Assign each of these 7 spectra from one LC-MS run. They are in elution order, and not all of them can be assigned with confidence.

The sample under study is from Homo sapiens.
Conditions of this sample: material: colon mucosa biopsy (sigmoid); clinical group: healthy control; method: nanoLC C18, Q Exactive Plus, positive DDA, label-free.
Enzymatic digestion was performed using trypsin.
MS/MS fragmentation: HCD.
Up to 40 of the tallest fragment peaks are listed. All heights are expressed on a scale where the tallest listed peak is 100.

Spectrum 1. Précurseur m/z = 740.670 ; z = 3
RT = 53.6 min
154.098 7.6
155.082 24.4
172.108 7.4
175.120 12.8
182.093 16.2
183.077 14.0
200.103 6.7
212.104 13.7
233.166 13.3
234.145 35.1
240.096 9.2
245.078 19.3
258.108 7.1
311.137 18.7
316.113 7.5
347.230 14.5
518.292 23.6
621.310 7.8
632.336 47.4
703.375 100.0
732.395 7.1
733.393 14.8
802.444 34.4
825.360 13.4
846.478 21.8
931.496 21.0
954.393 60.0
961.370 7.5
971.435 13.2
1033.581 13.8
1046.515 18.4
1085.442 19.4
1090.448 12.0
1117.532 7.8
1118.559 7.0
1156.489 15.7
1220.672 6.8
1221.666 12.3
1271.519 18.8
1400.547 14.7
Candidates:
* QAQQDRDEMADEVANGNLSK selected as M+1	fairly high
Chemical formula: C87H143N29O37S | Theoretical neutral mass: 2217.9920 Da
Peak annotations: 172.108 = a2; 182.093 = b2-H2O; 183.077 = b2-NH3; 200.103 = b2; 234.145 = y2; 245.078 = internal DE; 311.137 = b3-NH3; 316.113 = internal ADE; 347.230 = y3; 518.292 = y5; 632.336 = y6; 703.375 = y7; 802.444 = y8; 954.393 = b8-NH3; 1046.515 = y10; 1085.442 = b9-NH3; 1400.547 = b12-NH3

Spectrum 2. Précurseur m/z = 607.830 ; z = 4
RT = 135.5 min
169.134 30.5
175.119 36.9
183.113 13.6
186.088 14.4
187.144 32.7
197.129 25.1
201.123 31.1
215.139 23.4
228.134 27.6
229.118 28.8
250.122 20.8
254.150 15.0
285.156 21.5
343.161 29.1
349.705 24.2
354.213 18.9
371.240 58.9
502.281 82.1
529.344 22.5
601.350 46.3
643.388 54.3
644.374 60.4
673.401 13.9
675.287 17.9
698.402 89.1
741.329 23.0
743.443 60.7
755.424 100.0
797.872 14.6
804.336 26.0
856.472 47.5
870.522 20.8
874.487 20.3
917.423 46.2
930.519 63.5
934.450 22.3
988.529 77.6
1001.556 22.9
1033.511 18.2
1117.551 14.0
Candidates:
* KGDSSAEELKLATQLTGPVMPVR selected as M+1	fairly high
Chemical formula: C104H179N29O35S | Theoretical neutral mass: 2426.2839 Da
Peak annotations: 169.134 = internal PV-CO; 175.119 = y1; 187.144 = internal LT-CO; 197.129 = internal PV; 215.139 = internal LT; 254.150 = internal GPV; 349.705 = y6^2; 354.213 = y3-NH3; 371.240 = y3; 502.281 = y4; 601.350 = y5; 698.402 = y6; 755.424 = y7; 804.336 = b8; 856.472 = y8; 917.423 = b9

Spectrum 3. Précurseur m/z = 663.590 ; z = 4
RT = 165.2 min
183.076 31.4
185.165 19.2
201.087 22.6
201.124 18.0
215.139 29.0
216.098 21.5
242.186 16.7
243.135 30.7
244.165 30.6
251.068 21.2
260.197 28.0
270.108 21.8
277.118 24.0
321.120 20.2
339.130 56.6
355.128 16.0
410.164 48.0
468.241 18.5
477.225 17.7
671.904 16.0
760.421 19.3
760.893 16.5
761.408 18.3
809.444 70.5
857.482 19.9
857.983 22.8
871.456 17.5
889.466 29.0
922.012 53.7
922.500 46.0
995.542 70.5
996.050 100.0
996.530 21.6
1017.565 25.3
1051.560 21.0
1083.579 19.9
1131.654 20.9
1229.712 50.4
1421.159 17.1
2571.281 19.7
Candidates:
* EASSASQFEELEIVLKEKENELK selected as M+1	low
* EASSASQ[Deamidated]FEELEIVLKEKENELK	very low
The 1 Da shift has two readings: isotope or deamidation.
Peak annotations, assuming the first: 183.076 = b2-H2O; 201.087 = b2; 242.186 = y2-H2O; 260.197 = y2; 270.108 = b3-H2O; 671.904 = y11^2; 760.421 = y6; 857.482 = y14^2; 857.983 = y14^2 iso1; 871.456 = y7-H2O; 889.466 = y7; 922.012 = y15^2; 995.542 = y16^2; 996.050 = y16^2 iso1; 1017.565 = y8; 1229.712 = y10

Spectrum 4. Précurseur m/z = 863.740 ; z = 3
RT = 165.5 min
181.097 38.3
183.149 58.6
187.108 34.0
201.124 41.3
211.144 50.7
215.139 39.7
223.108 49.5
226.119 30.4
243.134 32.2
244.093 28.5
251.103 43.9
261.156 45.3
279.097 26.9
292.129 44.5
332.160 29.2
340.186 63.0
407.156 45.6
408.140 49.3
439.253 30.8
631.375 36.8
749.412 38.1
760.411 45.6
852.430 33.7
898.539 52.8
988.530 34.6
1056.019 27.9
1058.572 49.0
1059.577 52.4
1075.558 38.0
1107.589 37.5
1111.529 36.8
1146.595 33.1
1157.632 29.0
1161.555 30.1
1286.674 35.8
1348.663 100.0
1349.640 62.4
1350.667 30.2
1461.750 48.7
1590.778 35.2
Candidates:
* VSYQ[Deamidated]DYEIEISDASEVEKEINK	medium
* VSYQDYEIEISDASEVEKEINK selected as M+1	very low
The 1 Da shift has two readings: isotope or deamidation.
Peak annotations, assuming the first: 187.108 = b2; 261.156 = y2; 332.160 = b3-H2O; 408.140 = internal YQ[Deamidated]D; 631.375 = y5; 760.411 = y6; 852.430 = y15^2; 988.530 = y8; 1056.019 = y18^2; 1075.558 = y9; 1111.529 = y19-H2O^2; 1146.595 = y10; 1348.663 = y12; 1461.750 = y13; 1590.778 = y14

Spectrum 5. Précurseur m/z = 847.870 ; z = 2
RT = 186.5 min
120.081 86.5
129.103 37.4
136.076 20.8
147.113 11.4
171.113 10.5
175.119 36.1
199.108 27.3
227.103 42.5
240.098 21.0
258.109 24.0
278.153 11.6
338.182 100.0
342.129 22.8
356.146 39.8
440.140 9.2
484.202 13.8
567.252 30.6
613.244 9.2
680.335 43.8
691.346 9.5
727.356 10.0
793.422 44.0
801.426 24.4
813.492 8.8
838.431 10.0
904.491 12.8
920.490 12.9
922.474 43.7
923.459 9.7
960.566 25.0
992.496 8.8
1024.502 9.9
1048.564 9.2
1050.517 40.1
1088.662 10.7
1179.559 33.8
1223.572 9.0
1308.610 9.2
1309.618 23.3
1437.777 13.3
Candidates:
* [Carbamyl]-MDPEEQELLNDYR	high
Chemical formula: C70H107N19O28S | Theoretical neutral mass: 1693.7254 Da
Peak annotations: 136.076 = Imm-Y; 175.119 = y1; 199.108 = internal PE-CO; 227.103 = internal PE; 240.098 = internal EQ-H2O; 258.109 = internal EQ; 338.182 = y2; 342.129 = internal DPE; 356.146 = internal PEE; 484.202 = internal PEEQ; 567.252 = y4; 613.244 = internal PEEQE; 680.335 = y5; 793.422 = y6; 922.474 = y7; 1050.517 = y8; 1179.559 = y9; 1308.610 = y10

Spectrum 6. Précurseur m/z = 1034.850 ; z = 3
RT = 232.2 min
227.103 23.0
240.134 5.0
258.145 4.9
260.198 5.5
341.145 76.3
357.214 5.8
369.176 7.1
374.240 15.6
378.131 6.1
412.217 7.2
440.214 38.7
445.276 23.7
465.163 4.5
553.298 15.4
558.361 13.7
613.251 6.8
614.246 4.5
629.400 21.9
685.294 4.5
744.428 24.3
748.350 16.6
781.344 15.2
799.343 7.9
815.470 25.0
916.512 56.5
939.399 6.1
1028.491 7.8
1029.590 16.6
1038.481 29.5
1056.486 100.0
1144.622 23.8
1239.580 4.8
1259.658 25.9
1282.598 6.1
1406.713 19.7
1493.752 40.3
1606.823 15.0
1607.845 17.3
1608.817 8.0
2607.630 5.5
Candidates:
* KEPVGDDESVPENVLSFDDLTADALANLK selected as M+1	fairly high
Chemical formula: C134H213N33O51 | Theoretical neutral mass: 3100.5088 Da
Peak annotations: 227.103 = internal EP; 240.134 = b2-H2O; 258.145 = b2; 260.198 = y2; 341.145 = internal PEN; 357.214 = y3-NH3; 369.176 = internal PVGD; 374.240 = y3; 378.131 = internal FDD; 440.214 = internal VPEN; 445.276 = y4; 465.163 = internal SFDD; 553.298 = internal PENVL; 558.361 = y5; 613.251 = internal PVGDDE; 629.400 = y6; 744.428 = y7; 748.350 = b14^2; 815.470 = y8; 916.512 = y9; 939.399 = b9-H2O; 1028.491 = a10; 1029.590 = y10; 1038.481 = b10-H2O; 1056.486 = b10; 1144.622 = y11; 1259.658 = y12; 1282.598 = b12; 1406.713 = y13; 1493.752 = y14; 1606.823 = y15

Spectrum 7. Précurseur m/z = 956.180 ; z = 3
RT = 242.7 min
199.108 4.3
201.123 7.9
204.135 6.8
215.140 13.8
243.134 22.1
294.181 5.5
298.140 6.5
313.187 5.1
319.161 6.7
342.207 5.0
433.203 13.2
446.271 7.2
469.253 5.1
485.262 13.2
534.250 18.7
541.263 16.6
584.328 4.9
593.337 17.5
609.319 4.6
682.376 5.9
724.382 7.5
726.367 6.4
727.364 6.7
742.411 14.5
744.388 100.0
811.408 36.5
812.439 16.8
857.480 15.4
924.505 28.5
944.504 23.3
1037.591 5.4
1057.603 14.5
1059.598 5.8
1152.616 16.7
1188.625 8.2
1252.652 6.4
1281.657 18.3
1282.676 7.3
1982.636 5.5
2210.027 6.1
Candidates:
* EIIEVQKDPEALAQLMLSIPLTNDGK selected as M+1	medium
* EIIEVQKDPEALAQ[Deamidated]LMLSIPLTNDGK	very low
The 1 Da shift has two readings: isotope or deamidation.
Peak annotations, assuming the first: 201.123 = internal LS; 204.135 = y2; 215.140 = a2; 243.134 = b2; 298.140 = internal PEA; 313.187 = internal LAQ; 319.161 = y3; 433.203 = y4; 469.253 = b8-H2O^2; 485.262 = b4; 534.250 = y5; 541.263 = internal PLTND; 584.328 = b5; 726.367 = y7-H2O; 727.364 = y7-NH3; 744.388 = y7; 857.480 = y8; 944.504 = y9; 1057.603 = y10; 1188.625 = y11; 1252.652 = b11